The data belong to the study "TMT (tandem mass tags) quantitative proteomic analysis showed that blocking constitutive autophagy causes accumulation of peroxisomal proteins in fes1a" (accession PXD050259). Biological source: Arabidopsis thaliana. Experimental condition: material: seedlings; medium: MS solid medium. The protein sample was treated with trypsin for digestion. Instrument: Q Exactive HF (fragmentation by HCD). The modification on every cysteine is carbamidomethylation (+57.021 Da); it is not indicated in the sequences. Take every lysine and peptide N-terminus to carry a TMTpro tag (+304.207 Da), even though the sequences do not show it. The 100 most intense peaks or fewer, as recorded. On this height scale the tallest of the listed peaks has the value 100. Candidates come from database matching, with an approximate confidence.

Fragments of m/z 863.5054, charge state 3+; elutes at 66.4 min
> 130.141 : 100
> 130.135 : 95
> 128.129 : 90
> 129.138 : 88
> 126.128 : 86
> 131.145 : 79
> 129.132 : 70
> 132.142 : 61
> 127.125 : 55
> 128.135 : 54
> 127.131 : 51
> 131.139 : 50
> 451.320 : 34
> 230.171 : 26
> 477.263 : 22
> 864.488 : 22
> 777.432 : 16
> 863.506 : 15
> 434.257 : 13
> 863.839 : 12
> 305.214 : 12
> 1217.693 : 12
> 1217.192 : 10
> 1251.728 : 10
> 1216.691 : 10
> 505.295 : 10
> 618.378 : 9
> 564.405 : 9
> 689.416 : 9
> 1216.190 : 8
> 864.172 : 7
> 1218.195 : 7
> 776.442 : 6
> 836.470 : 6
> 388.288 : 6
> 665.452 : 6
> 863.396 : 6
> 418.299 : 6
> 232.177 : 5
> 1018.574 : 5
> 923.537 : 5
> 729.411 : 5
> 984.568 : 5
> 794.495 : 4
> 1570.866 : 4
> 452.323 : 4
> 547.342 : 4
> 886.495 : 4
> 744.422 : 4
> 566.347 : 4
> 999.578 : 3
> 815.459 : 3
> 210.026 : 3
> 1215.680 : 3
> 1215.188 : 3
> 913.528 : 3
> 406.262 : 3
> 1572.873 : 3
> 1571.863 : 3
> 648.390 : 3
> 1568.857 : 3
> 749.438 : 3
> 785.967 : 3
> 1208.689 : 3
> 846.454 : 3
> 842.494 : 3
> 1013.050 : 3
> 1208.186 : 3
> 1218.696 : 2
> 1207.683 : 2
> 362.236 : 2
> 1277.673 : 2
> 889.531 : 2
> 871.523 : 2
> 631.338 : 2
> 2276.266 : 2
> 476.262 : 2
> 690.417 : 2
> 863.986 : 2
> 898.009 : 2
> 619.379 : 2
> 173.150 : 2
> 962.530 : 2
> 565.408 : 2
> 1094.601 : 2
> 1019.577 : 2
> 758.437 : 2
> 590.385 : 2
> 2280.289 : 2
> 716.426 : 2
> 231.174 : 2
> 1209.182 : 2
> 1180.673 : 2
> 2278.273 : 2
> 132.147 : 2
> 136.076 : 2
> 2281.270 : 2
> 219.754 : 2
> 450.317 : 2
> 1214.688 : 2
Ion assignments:
* 451.320 = y1 +K
* 564.405 = y2 +I
* 665.452 = y3 +T
* 794.495 = y4 +E
* 923.537 = y5 +E
* 785.967 = y8^2 +SQK
* 434.257 = b1 +E
* 505.295 = b2 +A
* 618.378 = b3 +L
* 689.416 = b4 +A
* 776.442 = b5 +S
* 889.531 = b6 +L
* 1018.574 = b7 +E
* 898.009 = b11^2
* 962.530 = b12^2 +E
* 1013.050 = b13^2 +T
* 758.437 = b5-H2O
* 871.523 = b6-H2O
* 406.262 = a1
* 590.385 = a3
* 863.506 = precursor^3
* 305.214 = whole tag
* 126.128 = reporter ion
* 127.125 = reporter ion
* 127.131 = reporter ion
* 128.129 = reporter ion
* 128.135 = reporter ion
* 129.132 = reporter ion
* 129.138 = reporter ion
* 130.135 = reporter ion
* 130.141 = reporter ion
* 131.139 = reporter ion
* 131.145 = reporter ion
* 132.142 = reporter ion
* 132.147 = reporter ion
* 452.323 = y1 isotope
* 565.408 = y2 isotope
* 619.379 = b3 isotope
* 690.417 = b4 isotope
* 863.839 = precursor^3 isotope
* 864.172 = precursor^3 2nd isotope
* 1019.577 = b7 isotope
Peptide: EALASLESQKEETIK
Estimated confidence: 99%
PTMs: only the fixed ones; Formula: C95[13C]21H197N21[15N]6O37; Theoretical neutral mass: 2587.4890 Da; Precursor mass error: +2.1 ppm; Share of listed intensity explained: 79%; Backbone bonds with an ion: 12 of 14; Measured neutral mass: 2587.494 Da; Residues whose order the peaks leave open: S8-K10